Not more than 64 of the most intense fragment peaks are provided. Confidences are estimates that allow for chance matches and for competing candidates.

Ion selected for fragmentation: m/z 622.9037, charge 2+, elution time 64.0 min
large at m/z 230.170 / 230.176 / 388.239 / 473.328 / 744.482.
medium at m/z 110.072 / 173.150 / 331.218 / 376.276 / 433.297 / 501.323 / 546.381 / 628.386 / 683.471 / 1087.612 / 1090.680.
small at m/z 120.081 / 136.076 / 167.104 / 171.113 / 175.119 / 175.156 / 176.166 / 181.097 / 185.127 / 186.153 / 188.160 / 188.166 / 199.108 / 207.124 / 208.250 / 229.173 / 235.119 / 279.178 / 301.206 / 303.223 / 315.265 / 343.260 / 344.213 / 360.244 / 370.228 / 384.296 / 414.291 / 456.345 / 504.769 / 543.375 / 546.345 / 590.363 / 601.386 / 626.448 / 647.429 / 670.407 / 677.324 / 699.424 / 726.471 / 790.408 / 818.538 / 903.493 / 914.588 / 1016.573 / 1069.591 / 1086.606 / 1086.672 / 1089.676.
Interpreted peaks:
| m/z | ion |
|---|---|
| 171.113 | internal-GI |
| 181.097 | internal-PT-H2O |
| 199.108 | internal-PT |
| 230.170 | tag ion |
| 303.223 | a1 |
| 331.218 | b1 |
| 360.244 | a2 |
| 370.228 | b2-H2O |
| 376.276 | y1 |
| 388.239 | b2 |
| 433.297 | y2 |
| 473.328 | a3 |
| 501.323 | b3 |
| 546.381 | y3 |
| 647.429 | y4 |
| 699.424 | b5 |
| 726.471 | y5-H2O |
| 744.482 | y5 |
| 914.588 | y7 |
Candidates:
* (tmt)-TGIPTLGK(tmt) (0.99)
Mods: a TMT 6/10/11-plex tag on the N-terminus and a TMT 6/10/11-plex tag on K8; Formula: C51[13C]8H103N11[15N]2O15; Theoretical neutral mass: 1243.7906 Da; Explained intensity: 54%; Cleavages seen: 7 of 7; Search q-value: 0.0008; Organism: Homo sapiens

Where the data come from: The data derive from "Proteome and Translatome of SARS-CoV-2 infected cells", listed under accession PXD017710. Sample origin: Homo sapiens. Sample conditions: run type: fraction series; material: cells; fraction: 7. Protease used: trypsin. Instrument: Q Exactive HF; fragmentation: HCD.